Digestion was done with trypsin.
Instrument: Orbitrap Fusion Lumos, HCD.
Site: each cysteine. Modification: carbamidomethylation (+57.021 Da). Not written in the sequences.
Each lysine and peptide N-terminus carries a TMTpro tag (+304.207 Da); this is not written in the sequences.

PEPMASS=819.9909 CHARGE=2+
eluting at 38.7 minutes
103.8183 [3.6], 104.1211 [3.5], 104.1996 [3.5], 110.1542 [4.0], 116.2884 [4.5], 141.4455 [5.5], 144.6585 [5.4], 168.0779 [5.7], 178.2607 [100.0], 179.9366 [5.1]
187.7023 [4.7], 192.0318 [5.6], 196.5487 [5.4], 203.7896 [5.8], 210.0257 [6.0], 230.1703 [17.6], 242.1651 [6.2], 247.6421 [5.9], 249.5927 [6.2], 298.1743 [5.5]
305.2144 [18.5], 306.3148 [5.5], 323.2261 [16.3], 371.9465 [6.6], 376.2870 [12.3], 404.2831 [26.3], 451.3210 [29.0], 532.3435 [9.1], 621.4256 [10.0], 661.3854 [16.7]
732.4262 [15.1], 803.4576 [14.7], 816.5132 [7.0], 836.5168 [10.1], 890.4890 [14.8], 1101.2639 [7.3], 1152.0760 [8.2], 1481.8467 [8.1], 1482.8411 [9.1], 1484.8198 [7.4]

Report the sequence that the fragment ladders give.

A precursor at m/z 819.9909 with charge 2+ means a neutral mass of 1637.967 Da.

The y ions, taken from the C-terminus, build up from water plus a proton (19.018):
y1 451.3210: +432.3032 = K(+304.21)
y3 621.4256: +170.1046 = tentatively A + V, or G + L/I, order unknown
y5 836.5168: +215.0912 = tentatively N + T, or Q + S, order unknown
MH+ exceeds the last y ion by 802.46, corresponding to a gap that this step does not resolve

b series (read from the N-terminus; start 1.007, a proton):
b1 404.2831: +403.2758 = V with the terminal +304.21
b2 532.3435: +128.0604 = Q
b3 661.3854: +129.0419 = E
b4 732.4262: +71.0408 = A
b5 803.4576: +71.0314 = A
b6 890.4890: +87.0314 = S

Across the two ladders, b 890.4890 to the complement of y 621.4256: 128.07 = Q

Together the steps give VQEAASQ[170.1046 Da]K, with each open stretch written as its mass.

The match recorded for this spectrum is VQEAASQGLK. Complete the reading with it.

- GL: calculated 170.106, observed 170.1046
Calculated mass 1637.960 Da; observed 1637.967 Da.

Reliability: 99%
Annotated peaks:
mz,ion
305.2144,intact tag
376.2870,a1
404.2831,b1
451.3210,y1
532.3435,b2
621.4256,y3
661.3854,b3
732.4262,b4
803.4576,b5
836.5168,y5
890.4890,b6